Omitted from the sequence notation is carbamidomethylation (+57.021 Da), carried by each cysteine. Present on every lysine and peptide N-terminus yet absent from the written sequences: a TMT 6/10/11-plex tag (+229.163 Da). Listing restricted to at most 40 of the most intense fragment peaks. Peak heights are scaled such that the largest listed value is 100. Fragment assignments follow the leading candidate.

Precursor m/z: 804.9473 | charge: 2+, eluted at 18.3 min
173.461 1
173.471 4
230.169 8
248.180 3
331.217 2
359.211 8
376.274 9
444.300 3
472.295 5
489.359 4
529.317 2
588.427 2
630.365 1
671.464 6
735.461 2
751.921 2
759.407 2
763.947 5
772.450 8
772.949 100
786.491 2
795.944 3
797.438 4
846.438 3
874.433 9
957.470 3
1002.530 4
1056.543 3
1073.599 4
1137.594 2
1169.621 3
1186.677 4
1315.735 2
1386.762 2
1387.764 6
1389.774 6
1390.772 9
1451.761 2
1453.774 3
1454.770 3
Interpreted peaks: 230.169 is intact tag; 331.217 is a1; 359.211 is b1; 376.274 is y1; 444.300 is a2; 472.295 is b2; 489.359 is y2; 529.317 is b3; 588.427 is y3; 630.365 is b4; 671.464 is y4-CH4SO; 735.461 is y4; 759.407 is b5; 772.949 is precursor-CH4SO^2+; 786.491 is y5-CH4SO; 795.944 is precursor-H2O^2+; 846.438 is a6; 874.433 is b6; 957.470 is b7-CH4SO; 1056.543 is b8-CH4SO; 1073.599 is y8-CH4SO; 1137.594 is y8; 1169.621 is b9-CH4SO; 1186.677 is y9-CH4SO
Top hit: EIGTEDM[+15.9949]VIK
Reliability: 99%
Monoisotopic mass: 1607.8846 Da
Precursor mass error: -2.8 ppm
Protein: Succinate--CoA ligase [ADP-forming] subunit beta, mitochondrial (CTHT_0005390, G0RY46)
Protein positions: 516-525
Protein's organism: Chaetomium thermophilum
Observed mass: 1607.880 Da

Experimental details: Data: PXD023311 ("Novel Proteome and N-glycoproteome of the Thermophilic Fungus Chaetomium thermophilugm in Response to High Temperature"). Derived from Thermochaetoides thermophila. Experimental condition: strain: CGMCC 3.17990; material: mycelium; medium: CCM medium; time: 3 days growth; temperature: 30, 50 and 55 °C mixed in one TMT set; fraction: 9. The sample was digested using trypsin. Which instrument and fragmentation? Q Exactive Plus and HCD.